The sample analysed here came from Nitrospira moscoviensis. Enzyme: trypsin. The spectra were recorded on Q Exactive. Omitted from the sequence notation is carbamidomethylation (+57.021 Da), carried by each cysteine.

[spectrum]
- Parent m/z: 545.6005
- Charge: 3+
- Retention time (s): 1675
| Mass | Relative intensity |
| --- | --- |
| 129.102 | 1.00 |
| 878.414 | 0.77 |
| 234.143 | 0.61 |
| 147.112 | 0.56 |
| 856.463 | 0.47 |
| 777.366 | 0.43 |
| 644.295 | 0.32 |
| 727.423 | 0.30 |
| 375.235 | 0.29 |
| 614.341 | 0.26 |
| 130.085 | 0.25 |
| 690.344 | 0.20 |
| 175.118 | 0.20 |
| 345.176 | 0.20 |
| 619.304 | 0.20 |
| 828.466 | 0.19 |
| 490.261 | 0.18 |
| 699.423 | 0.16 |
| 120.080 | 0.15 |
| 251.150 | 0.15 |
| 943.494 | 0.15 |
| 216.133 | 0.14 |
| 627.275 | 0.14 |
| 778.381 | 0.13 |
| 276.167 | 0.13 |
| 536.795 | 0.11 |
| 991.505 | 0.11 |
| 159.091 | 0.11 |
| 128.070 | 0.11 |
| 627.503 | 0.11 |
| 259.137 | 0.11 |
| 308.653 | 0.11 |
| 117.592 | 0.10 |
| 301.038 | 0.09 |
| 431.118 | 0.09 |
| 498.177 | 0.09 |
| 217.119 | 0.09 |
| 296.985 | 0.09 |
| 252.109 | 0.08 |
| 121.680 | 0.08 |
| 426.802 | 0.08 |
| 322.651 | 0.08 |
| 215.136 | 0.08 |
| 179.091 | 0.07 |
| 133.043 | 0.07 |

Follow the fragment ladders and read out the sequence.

At charge 3+, a precursor m/z of 545.6005 gives a neutral mass of 1633.780 Da.

y series from the C-terminal end, starting value H2O + H+ (19.018):
y1 175.118: +156.100 = R
y2 276.167: +101.049 = T
y3 375.235: +99.068 = V
y4 490.261: +115.026 = D
y5 619.304: +129.043 = E
y6 690.344: +71.040 = A
y7 777.366: +87.022 = S
y8 878.414: +101.048 = T
y9 991.505: +113.091 = L/I
Step from the last y ion to MH+: 643.28 = unidentified residues

The steps fix <643.28>LTSAEDVTR, where a mass stands for residues that they leave open. Each L may be isoleucine.

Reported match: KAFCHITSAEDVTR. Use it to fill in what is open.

KAFC[Carbamidomethyl]H accounts for the 643.28 gap (calc. 643.290).
Peptide mass: 1633.788 Da (calculated).

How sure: 99%
Assignments: 878.414: y8, 777.366: y7, 644.295: b5, 375.235: y3, 690.344: y6, 175.118: y1, 619.304: y5, 490.261: y4, 120.080: immonium F, 627.275: b5-NH3, 276.167: y2, 991.505: y9, 259.137: y2-NH3, 322.651: b5 2+, 133.043: immonium C(cam)
Probably mixed in: RAVTWLESK, charge 2, m/z 545.30; its peaks: 147.112: y1, 234.143: y2, 614.341: b5, 727.423: b6, 856.463: b7, 943.494: b8